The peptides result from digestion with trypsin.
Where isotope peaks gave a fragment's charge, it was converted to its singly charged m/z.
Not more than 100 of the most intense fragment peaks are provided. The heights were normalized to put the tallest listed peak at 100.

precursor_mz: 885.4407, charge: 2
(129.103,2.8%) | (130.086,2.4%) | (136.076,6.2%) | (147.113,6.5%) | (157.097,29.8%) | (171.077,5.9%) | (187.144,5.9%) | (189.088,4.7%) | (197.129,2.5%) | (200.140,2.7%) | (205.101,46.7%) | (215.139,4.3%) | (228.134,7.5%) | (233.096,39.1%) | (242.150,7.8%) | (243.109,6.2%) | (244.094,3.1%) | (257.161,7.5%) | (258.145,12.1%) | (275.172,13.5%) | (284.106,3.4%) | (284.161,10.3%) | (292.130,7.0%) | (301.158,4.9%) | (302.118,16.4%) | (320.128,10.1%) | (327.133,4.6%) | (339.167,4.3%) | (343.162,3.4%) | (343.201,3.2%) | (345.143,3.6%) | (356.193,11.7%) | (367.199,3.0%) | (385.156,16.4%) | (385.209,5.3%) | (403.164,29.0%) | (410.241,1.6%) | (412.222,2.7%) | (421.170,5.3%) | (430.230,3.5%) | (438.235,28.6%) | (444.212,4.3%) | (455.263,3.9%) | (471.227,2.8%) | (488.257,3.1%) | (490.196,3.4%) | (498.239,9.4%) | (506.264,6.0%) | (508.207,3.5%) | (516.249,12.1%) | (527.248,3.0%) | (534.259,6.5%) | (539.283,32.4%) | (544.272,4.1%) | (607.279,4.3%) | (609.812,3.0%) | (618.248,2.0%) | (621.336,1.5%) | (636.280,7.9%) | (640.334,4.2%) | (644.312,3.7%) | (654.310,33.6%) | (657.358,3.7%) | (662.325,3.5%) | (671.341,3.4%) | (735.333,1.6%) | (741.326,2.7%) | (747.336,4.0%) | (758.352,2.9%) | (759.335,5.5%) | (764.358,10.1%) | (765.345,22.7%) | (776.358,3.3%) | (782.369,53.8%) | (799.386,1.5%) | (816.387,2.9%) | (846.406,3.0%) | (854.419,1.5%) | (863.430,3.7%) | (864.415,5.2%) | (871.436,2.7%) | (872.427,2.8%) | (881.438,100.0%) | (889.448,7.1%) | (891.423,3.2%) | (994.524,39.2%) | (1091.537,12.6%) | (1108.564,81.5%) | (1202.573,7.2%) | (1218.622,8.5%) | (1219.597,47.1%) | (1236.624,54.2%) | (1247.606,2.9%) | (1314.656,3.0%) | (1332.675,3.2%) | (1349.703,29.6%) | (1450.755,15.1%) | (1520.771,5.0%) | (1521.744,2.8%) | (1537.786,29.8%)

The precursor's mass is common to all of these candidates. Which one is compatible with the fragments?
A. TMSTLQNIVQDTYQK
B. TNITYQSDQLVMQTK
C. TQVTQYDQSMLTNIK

A; TMSTLQNIVQDTYQK. Matches among the b and y ions: 19 for A, 2 for B and 2 for C.

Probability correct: 0.99
Labelled peaks: 129.103 -> y(1)-H2O+, 130.086 -> y(1)-NH3+, 136.076 -> imm(Y), 147.113 -> y(1)+, 171.077 -> int ST-H2O, 187.144 -> int TL-CO, 189.088 -> int ST, 197.129 -> int TL-H2O, 200.140 -> int NI-CO, 205.101 -> a(2)+, 215.139 -> int TL, 228.134 -> int NI, 233.096 -> b(2)+, 242.150 -> int LQ, 243.109 -> int QN, 244.094 -> int QD, 257.161 -> y(2)-H2O+, 258.145 -> y(2)-NH3+, 275.172 -> y(2)+, 292.130 -> a(3)+, 302.118 -> b(3)-H2O+, 320.128 -> b(3)+, 327.133 -> int QDT-H2O, 343.162 -> int VQD, 343.201 -> int TLQ, 345.143 -> int QDT, 356.193 -> int LQN, 403.164 -> b(4)-H2O+, 430.230 -> int STLQ, 438.235 -> y(3)+, 444.212 -> int VQDT, 455.263 -> int QNIV, 506.264 -> a(5)+, 508.207 -> int QDTY, 516.249 -> b(5)-H2O+, 534.259 -> b(5)+, 539.283 -> y(4)+, 609.812 -> y(10)-H2O++, 644.312 -> b(6)-H2O+, 654.310 -> y(5)+, 662.325 -> b(6)+, 758.352 -> b(7)-H2O+, 759.335 -> b(7)-NH3+, 764.358 -> y(6)-H2O+, 765.345 -> y(6)-NH3+, 776.358 -> b(7)+, 782.369 -> y(6)+, 863.430 -> y(7)-H2O+, 864.415 -> y(7)-NH3+, 871.436 -> b(8)-H2O+, 872.427 -> b(8)-NH3+, 881.438 -> y(7)+, 889.448 -> b(8)+, 994.524 -> y(8)+, 1091.537 -> y(9)-NH3+, 1108.564 -> y(9)+, 1218.622 -> y(10)-H2O+, 1219.597 -> y(10)-NH3+, 1236.624 -> y(10)+, 1332.675 -> y(11)-NH3+, 1349.703 -> y(11)+, 1450.755 -> y(12)+, 1520.771 -> y(13)-NH3+, 1537.786 -> y(13)+